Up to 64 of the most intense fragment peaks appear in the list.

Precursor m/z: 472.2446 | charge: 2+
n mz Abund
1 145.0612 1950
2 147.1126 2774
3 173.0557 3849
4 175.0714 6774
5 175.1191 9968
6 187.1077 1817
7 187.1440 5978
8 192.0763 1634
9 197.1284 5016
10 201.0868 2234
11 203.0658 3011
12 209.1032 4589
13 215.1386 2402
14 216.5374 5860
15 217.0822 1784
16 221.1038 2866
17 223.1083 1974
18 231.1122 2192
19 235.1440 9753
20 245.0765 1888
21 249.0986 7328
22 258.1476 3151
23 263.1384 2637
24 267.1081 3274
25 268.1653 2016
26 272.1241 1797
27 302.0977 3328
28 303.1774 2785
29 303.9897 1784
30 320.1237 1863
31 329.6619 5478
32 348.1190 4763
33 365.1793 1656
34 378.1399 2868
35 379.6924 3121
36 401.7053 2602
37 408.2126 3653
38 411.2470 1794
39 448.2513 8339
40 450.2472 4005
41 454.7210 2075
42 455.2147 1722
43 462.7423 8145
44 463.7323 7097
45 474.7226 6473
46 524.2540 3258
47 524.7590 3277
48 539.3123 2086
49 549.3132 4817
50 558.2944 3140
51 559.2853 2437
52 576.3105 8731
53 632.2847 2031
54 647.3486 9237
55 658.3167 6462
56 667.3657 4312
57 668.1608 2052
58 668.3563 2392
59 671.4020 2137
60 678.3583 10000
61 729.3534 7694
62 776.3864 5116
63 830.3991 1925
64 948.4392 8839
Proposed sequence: LTAPEEQR
Confidence in the match: 99%
Elemental formula: C39H66N12O15; Calculated monoisotopic mass: 942.4771 Da; Mass error: -2.6 ppm; Matched intensity: 22%; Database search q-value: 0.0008; Source protein: Pescadillo homolog (PES1, E1BM72); Protein positions: 526-533; Organism: Bos taurus; Precursor neutral mass: 942.475 Da; Order taken from the database: P4-E6
Annotation: y1 (175.1191), a2 (187.1440), b2-18 (197.1284), b2 (215.1386), b3-18 (268.1653), y2 (303.1774), y5(2+) (329.6619), y6(2+) (365.1793), precursor-17(2+) (463.7323), y5 (658.3167), y6 (729.3534), y7 (830.3991)

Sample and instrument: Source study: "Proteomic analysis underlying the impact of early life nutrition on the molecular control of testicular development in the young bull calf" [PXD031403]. Species of origin: Bos taurus. Experimental condition: material: testes parenchyma. Protease: trypsin. MS instrument: Q Exactive | fragmentation: HCD.